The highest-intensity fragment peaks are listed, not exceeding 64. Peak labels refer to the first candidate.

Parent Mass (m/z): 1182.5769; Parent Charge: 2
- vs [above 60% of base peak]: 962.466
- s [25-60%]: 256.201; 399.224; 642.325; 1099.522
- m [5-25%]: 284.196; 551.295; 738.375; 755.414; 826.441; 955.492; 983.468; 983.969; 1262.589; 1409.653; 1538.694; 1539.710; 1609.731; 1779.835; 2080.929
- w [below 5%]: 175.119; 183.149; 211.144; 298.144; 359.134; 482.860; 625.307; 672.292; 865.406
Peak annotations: 175.119 is y1 +R, 551.295 is y4 +YNV, 865.406 is y7 +GQE, 962.466 is y8 +P, 1099.522 is y9 +H, 1262.589 is y10 +Y, 1409.653 is y11 +F, 1538.694 is y12 +E, 1609.731 is y13 +A, 1779.835 is y15 +GL, 983.468 is y16(2+) +W, 2080.929 is y17 +D, 284.196 is b2 +[Carbamidomethyl]-LI, 399.224 is b3 +D, 642.325 is b5 +WG, 755.414 is b6 +L, 826.441 is b7 +A, 955.492 is b8 +E, 256.201 is a2, 359.134 is int. DWG, 983.969 is y16(2+) iso1
First choice: [Carbamidomethyl]-LIDWGLAEFYHPGQEYNVR (confidence 70%)
Measured neutral mass: 2363.139 Da

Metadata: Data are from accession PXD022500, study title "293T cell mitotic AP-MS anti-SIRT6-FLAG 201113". Sample species: Homo sapiens. Recorded for this sample: strain: HEK293T; material: cells; treatment: paclitaxel (mitotic arrest); time: mitosis; medium: DMEM with 10% fetal bovine serum; extract: anti-FLAG immunoprecipitation, in-gel digest. Proteolysis was carried out with trypsin. Run on Q Exactive HF, fragmented with HCD.